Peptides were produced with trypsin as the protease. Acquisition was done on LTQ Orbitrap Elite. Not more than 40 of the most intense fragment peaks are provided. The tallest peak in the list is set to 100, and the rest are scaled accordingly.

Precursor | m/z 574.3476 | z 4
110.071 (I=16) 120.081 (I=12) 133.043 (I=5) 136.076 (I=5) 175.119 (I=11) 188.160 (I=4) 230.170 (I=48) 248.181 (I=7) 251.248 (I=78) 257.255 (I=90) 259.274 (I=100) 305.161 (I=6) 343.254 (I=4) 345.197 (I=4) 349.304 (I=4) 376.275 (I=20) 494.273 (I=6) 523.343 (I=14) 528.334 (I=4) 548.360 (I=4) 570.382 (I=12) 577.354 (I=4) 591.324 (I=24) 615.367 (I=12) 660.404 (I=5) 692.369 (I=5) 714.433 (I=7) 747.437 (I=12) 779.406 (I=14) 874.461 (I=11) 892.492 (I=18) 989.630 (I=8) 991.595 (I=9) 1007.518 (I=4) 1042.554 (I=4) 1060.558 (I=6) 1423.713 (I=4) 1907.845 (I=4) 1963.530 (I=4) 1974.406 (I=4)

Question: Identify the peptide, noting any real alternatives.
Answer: (tmt)-K(tmt)LTK(tmt)EDISTPTAFR (0.99)

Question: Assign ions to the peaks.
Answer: 175.119 y1 | 494.273 y4 | 591.324 y5 | 692.369 y6 | 779.406 y7 | 892.492 y8 | 1007.518 y9 | 305.161 y2-NH3 | 120.081 imm(F) | 230.170 intact tag